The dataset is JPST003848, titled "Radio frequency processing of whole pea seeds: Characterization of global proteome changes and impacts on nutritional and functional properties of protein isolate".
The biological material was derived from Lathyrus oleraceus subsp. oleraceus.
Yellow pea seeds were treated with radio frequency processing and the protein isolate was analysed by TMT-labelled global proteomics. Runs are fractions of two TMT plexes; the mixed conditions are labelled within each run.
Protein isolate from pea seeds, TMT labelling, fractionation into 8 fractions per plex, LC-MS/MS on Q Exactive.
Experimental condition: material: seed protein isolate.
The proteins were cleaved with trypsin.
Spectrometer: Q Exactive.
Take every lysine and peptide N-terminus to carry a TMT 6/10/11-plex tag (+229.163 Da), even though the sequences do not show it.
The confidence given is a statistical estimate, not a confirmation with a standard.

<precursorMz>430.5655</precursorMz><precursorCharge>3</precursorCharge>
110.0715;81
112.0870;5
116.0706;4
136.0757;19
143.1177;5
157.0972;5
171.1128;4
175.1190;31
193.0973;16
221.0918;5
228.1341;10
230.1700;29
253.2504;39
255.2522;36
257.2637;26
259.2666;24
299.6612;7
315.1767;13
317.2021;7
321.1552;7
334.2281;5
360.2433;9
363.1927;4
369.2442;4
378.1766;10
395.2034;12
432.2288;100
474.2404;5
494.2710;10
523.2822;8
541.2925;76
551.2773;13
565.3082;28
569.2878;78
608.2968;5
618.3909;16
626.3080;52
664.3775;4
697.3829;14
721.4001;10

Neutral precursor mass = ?
1288.675 Da, from (m/z − 1.00728) × 3.

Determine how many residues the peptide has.
It has 10 residues.

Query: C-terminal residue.
R, arginine.

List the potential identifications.
1) SDHGVAVGYR - 99%

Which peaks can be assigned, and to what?
mz,ion
110.0715,immonium H
112.0870,immonium R-NH3
136.0757,immonium Y
143.1177,VA-CO internal
157.0972,GV internal
171.1128,VA internal
175.1190,y1
193.0973,GY-CO internal
221.0918,GY internal
228.1341,GVA internal
230.1700,whole tag
317.2021,b1
321.1552,y2-NH3
363.1927,b5²⁺
378.1766,y3-NH3
395.2034,y3
432.2288,b2
494.2710,y4
541.2925,a3
551.2773,b3-H2O
565.3082,y5
569.2878,b3
608.2968,b4-H2O
626.3080,b4
664.3775,y6
721.4001,y7

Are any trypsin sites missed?
It has none.

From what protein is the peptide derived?
PB1 domain-containing protein (KIW84_066001, A0A9D5A842, Pisum sativum), residues 368 to 377.